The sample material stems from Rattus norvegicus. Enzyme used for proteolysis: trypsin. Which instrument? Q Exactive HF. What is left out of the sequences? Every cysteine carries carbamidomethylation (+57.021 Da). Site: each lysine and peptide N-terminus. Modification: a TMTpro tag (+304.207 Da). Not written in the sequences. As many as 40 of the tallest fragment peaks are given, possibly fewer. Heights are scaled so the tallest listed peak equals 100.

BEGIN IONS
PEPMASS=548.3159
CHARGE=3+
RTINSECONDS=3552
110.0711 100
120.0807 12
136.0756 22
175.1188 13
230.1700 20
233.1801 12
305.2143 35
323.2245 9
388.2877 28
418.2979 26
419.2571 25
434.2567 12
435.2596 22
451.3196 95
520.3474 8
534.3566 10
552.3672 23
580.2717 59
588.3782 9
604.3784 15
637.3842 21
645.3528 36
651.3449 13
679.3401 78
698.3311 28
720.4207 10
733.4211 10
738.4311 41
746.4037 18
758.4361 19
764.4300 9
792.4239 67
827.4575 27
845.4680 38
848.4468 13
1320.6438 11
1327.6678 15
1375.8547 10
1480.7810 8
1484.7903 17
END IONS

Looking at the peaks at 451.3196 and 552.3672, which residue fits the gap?
That is a gap of 101.0476, so it matches threonine (T) (residue mass 101.0477).

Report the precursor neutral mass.
With 1.00728 as the proton mass, (m/z − 1.00728) × 3 = 1641.926 Da.

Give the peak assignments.
  451.3196 y(1)+
  552.3672 y(2)+
  738.4311 y(4)+
  580.2717 b(2)+
  679.3401 b(3)+
  792.4239 b(4)+
  534.3566 y(2)-H2O+
  720.4207 y(4)-H2O+
  651.3449 a(3)+
  764.4300 a(4)+
  305.2143 cleaved tag

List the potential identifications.
CDVLIGETK
Certainty: 0.99

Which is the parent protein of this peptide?
Auxilin (Dnajc6, A0A8I6AMT9), residues 310 to 318.

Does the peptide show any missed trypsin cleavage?
The peptide contains none.